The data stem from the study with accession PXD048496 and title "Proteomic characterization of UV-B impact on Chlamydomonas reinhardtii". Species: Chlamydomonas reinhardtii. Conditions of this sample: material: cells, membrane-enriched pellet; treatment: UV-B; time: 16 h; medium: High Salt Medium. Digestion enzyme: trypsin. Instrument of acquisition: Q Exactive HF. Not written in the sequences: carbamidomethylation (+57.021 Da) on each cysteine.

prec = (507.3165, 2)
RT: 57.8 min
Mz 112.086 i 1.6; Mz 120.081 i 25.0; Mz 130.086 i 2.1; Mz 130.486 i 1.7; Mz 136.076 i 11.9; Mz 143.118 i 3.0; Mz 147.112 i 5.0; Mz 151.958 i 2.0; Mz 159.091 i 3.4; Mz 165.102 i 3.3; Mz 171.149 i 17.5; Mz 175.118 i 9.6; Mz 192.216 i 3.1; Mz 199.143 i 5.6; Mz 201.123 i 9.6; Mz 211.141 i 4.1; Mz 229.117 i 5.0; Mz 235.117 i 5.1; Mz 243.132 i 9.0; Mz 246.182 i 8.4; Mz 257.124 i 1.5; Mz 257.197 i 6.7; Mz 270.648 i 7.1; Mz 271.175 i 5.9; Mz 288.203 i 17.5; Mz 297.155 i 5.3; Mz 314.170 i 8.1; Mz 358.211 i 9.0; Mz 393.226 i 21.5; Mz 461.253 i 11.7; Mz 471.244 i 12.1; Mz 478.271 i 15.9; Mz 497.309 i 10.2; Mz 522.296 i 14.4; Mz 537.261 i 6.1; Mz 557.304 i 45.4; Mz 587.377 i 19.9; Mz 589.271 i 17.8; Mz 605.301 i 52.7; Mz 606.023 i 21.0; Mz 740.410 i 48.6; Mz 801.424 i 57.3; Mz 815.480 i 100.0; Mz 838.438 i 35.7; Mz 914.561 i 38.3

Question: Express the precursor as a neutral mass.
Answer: 1012.618 Da; that is (m/z − 1.00728) times 2.

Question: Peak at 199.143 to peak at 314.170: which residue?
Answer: Gap of 115.027 observed, consistent with residue mass 115.027 for aspartate (D).

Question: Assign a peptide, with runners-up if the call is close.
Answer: VVDILEVVK
Conf.: firm, 98%

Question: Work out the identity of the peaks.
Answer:
y1-NH3 130.086
y1 147.112
a2 171.149
b2 199.143
y2 246.182
b3 314.170
int(DILE) 471.244
y5 587.377
y7 815.480
y8 914.561
Another precursor seems to contribute: RLATDPFLPDAFR/3 at m/z 506.94, with y1 175.118, y3 393.226, b5 557.304, y5 605.301, b7 801.424